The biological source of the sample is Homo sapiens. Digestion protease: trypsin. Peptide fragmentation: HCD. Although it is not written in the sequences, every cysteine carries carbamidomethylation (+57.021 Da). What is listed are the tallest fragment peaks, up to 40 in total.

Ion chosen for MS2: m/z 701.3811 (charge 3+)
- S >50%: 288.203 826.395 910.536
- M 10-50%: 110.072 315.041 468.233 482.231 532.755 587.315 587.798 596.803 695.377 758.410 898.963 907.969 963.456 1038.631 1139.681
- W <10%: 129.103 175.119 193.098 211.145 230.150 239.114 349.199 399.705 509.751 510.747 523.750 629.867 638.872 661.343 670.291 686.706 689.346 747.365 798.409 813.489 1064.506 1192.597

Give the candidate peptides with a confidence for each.
RSTGTWHHTKPLLPSDLR
Reliability: secure
Other candidates: none in contention

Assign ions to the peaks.
- immonium H, 110.072
- y1+, 175.119
- b4-NH3++, 193.098
- internal-PL, 211.145
- internal-TK, 230.150
- internal-HT, 239.114
- y2+, 288.203
- b8++, 482.231
- b9-H2O++, 523.750
- b9++, 532.755
- y5+, 587.315
- b10-H2O++, 587.798
- b10++, 596.803
- y11-H2O++, 629.867
- y11++, 638.872
- p-H2O+++, 695.377
- b13++, 758.410
- y7+, 813.489
- b7+, 826.395
- b16-H2O++, 898.963
- b16++, 907.969
- y8+, 910.536
- b8+, 963.456
- y9+, 1038.631
- b9+, 1064.506
- y10+, 1139.681
- b10+, 1192.597

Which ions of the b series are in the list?
b7, b8, b9, b10, b13 and b16.

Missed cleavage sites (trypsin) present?
Number missed: 1, directly after R1.